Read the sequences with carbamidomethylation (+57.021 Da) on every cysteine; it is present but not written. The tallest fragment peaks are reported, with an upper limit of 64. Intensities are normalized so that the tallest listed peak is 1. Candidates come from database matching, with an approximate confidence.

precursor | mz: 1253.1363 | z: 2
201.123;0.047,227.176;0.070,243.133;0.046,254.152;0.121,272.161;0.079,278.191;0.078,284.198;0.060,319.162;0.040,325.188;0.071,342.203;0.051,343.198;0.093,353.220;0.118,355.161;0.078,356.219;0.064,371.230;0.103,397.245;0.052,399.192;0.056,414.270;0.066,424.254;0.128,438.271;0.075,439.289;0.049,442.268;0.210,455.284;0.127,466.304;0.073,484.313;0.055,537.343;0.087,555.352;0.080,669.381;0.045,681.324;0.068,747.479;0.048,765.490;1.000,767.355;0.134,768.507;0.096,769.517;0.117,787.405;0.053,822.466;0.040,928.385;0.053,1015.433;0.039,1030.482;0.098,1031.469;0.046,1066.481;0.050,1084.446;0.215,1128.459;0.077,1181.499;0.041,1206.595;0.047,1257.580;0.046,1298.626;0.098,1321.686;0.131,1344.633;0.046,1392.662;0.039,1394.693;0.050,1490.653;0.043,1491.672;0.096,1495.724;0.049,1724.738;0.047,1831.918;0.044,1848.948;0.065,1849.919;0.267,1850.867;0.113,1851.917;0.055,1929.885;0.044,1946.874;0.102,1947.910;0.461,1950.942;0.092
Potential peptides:
1) ASLVALPEQTASEEET[+79.9663]PPPLLTK[+4.0251] (confidence 85%)
2) another sequence or form (confidence 15%)
Mods: phosphorylation on T16 and a SILAC label on K23
Chemical formula: C107H174[2H]4N25O41P
Precursor mass error: -0.8 ppm
Share of listed intensity explained: 20%
Source protein: Apoptotic chromatin condensation inducer in the nucleus (ACIN1, Q9UKV3)
Residues whose order the peaks leave open: A1-L3, P7-T10, A11-T16, P17-K23
Ions assigned:
769.52  y7
1495.72  y13
1950.94  y17
272.16  b3 +ASL
371.23  b4 +V
442.27  b5 +A
555.35  b6 +L
254.15  b3-H2O
353.22  b4-H2O
424.25  b5-H2O
537.34  b6-H2O
414.27  a5

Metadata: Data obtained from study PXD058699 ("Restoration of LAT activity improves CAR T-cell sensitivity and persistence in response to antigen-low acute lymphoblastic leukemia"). The sample was taken from Homo sapiens. Digestion: trypsin. The mass spectrometer was Q Exactive HF-X. Where isotope peaks gave a fragment's charge, it was converted to its singly charged m/z.